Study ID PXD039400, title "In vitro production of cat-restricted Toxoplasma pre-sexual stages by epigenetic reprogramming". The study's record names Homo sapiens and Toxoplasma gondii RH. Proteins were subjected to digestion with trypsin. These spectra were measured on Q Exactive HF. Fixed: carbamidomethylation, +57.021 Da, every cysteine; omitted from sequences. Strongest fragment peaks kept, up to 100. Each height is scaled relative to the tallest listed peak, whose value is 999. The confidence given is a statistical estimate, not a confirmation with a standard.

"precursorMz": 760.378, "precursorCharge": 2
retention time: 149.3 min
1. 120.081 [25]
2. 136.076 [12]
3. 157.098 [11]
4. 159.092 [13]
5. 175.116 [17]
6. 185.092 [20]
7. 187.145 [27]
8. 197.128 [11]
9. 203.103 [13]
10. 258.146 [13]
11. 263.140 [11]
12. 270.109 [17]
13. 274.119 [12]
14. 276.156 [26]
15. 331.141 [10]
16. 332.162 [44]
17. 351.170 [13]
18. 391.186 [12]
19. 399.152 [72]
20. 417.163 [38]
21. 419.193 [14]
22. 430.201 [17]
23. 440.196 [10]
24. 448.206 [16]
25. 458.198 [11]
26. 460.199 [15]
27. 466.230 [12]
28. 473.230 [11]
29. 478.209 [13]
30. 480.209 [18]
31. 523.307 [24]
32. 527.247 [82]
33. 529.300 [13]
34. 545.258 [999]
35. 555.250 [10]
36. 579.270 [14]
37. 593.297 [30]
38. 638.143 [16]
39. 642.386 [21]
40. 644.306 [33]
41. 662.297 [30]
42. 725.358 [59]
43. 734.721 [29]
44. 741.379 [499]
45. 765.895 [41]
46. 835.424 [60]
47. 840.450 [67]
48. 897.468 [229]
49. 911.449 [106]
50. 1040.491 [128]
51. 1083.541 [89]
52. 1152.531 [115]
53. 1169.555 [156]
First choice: TTFSWGVPVPGDEK (almost certain)
Matched intensity: 69% | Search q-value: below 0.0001 | From protein: methionine--tRNA ligase (BN1205_083160, B9QDZ9) | Residues: 481-494
Assignments:
y(5) 545.258
y(7) 741.379
y(9) 897.468
y(10) 1083.541
y(5)-H2O 527.247
PGDE internal 399.152
y(8) 840.450
b(3)-H2O 332.162
b(6)-H2O 662.297
y(2) 276.156
immonium F 120.081
b(2)-H2O 185.092
PGD internal 270.109
y(4) 448.206
b(4)-H2O 419.193
b(2) 203.103
y(2)-H2O 258.146
immonium W 159.092
FSWG internal 478.209
PVPGD internal 466.230
y(3) 391.186
SW internal 274.119
VP internal 197.128
GV internal 157.098
SWG internal 331.141